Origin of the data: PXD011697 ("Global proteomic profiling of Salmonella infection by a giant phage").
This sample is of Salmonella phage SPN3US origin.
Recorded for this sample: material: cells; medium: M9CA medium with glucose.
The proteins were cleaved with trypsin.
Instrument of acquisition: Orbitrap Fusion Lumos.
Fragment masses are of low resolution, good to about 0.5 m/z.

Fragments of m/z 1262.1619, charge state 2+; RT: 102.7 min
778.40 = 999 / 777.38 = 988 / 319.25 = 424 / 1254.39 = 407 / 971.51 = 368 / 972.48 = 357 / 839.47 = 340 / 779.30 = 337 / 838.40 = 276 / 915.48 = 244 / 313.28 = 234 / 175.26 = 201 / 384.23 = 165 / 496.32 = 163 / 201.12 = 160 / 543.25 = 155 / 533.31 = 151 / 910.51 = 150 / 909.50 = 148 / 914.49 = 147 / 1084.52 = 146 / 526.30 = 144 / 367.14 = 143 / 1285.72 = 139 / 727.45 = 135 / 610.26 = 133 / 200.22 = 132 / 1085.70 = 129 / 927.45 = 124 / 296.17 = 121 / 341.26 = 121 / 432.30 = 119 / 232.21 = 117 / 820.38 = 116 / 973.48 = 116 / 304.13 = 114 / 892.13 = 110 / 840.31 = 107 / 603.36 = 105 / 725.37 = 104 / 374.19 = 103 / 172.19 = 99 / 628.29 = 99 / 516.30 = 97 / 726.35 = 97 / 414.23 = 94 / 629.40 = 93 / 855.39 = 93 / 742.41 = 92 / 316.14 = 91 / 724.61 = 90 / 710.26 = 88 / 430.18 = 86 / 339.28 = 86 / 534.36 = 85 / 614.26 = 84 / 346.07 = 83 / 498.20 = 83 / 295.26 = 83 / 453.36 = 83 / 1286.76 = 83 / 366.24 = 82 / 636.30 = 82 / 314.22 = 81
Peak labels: 172.19 a2, 175.26 y1, 200.22 b2, 232.21 y2, 295.26 b3-H2O, 296.17 b3-NH3, 313.28 b3, 319.25 y3, 366.24 b4-H2O, 367.14 b4-NH3, 384.23 b4, 414.23 y4-H2O, 432.30 y4, 496.32 b5-NH3, 516.30 y5-NH3, 533.31 y5, 610.26 b6-H2O, 628.29 b6, 725.37 b7-NH3, 742.41 b7, 777.38 y7, 838.40 b8-NH3, 855.39 b8, 909.50 b9-NH3, 914.49 y8, 971.51 y9, 1084.52 y10
Peptide: QALAEDNLALAESLLGHPFTISGR
Estimated confidence: 99%
Mods: none
Theoretical neutral mass: 2522.3129 Da
Error: -1.4 ppm
Share of listed intensity explained: 46%
Bond coverage: 15 of 23
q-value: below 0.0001
Neutral mass: 2522.309 Da
Order not fixed by the main ion series: Q1-A2, E5-D6, A9-L14, P18-F19